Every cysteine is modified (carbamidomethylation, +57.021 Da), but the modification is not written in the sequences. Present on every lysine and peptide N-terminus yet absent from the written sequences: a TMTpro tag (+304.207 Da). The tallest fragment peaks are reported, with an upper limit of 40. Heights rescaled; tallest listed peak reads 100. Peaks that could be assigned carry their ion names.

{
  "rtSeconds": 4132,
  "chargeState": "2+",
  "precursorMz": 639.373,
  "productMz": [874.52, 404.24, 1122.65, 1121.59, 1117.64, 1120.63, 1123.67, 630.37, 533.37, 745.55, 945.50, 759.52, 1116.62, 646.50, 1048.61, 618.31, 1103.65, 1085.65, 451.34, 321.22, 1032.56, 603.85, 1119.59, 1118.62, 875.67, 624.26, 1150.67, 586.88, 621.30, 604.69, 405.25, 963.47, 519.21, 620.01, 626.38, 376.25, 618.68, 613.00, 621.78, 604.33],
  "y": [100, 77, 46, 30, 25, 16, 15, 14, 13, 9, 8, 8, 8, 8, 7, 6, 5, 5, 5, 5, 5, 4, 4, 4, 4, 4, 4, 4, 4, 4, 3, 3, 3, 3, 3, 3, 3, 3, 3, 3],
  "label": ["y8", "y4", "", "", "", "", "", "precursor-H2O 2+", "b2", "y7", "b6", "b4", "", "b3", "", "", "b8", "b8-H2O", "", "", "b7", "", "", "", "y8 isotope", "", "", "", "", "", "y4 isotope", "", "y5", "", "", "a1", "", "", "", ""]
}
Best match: VELLDASAR
Assignment confidence: confident
Could also be: nothing close
Elemental formula: C49[13C]7H97N13[15N]2O18; Cleavages seen: 8 of 8; From protein: Homogentisate 1,2-dioxygenase (hmgA, A0A291Q4I3); Neutral mass: 1276.731 Da; Residues the ladder does not order: none

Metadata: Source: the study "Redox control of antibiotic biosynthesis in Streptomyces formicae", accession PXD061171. The sample comes from Streptomyces formicae. Conditions of this sample: material: whole-cell biomass; medium: SFM agar; time: 5 days growth. The peptides result from digestion with trypsin. Run on Orbitrap Eclipse, fragmented with CID. MS2 resolution: low (0.5 m/z tolerance).